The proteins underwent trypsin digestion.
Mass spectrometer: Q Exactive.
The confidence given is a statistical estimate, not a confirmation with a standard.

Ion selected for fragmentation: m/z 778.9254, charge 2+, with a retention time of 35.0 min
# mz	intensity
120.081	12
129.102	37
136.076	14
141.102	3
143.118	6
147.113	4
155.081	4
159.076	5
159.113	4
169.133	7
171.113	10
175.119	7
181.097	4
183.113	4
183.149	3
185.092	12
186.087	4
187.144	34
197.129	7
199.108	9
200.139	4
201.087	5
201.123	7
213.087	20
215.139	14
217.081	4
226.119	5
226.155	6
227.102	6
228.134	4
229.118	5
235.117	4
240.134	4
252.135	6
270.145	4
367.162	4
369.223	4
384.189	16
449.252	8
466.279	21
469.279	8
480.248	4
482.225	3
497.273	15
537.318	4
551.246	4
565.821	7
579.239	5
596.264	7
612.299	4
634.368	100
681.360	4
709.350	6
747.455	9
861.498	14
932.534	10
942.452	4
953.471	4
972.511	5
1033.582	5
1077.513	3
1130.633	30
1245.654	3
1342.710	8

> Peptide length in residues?
It has 15 residues.

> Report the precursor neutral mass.
By the relation M = (m/z − 1.00728) × 2, M is 1555.836 Da.

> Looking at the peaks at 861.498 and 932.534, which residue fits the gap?
Between the peaks lies a gap of 71.036, matching alanine (A), for which the residue mass is 71.037.

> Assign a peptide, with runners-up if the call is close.
TIPDPTANIPAPPPR
Posterior probability: 0.99

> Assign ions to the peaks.
  634.37 y(6)
  187.14 a(2)
  1130.63 y(11)
  466.28 y(4)
  213.09 PD internal
  384.19 PTAN internal
  497.27 PTANI internal
  215.14 b(2)
  861.50 y(8)
  185.09 PD-CO internal
  171.11 PT-CO internal
  932.53 y(9)
  199.11 PT internal
  747.46 y(7)
  1342.71 y(13)
  449.25 y(4)-NH3
  197.13 b(2)-H2O
  565.82 y(11)++
  175.12 y(1)
  252.14 PTA-H2O internal
  1033.58 y(10)
  200.14 NI-CO internal
  270.15 PTA internal
  186.09 AN internal
  181.10 PT-H2O internal
  228.13 NI internal
  537.32 y(5)
  369.22 y(3)
  482.23 PDPTA internal
  1245.65 y(12)

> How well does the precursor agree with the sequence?
theoretical_mz=778.9252; error=+0.3 ppm.

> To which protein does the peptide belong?
SEP-domain-containing protein (AA0117_g2684, A0A177DSS0, Alternaria alternata), residues 220 to 234.

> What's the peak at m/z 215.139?
The signal at m/z 215.139 corresponds to b(2), namely the first 2 residues (TI), charge 1+.